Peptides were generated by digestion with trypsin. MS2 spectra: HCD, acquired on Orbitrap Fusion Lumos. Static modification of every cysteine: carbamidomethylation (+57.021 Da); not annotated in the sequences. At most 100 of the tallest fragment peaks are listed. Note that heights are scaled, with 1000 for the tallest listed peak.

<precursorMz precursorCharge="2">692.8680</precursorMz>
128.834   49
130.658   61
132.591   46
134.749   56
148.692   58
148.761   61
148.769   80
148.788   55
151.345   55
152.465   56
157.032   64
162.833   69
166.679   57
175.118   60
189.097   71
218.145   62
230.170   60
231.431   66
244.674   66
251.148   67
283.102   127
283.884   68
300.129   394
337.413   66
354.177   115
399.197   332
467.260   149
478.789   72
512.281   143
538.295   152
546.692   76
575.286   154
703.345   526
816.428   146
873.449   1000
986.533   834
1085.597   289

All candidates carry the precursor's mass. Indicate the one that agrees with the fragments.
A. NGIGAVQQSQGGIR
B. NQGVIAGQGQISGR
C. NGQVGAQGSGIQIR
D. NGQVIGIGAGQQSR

Best fit: D

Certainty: 0.99
Fragment ions:
m/z 175.12: y1
m/z 283.10: b3-17
m/z 300.13: b3
m/z 399.20: b4
m/z 512.28: b5
m/z 575.29: y5
m/z 703.35: y7
m/z 816.43: y8
m/z 873.45: y9
m/z 986.53: y10
m/z 1085.60: y11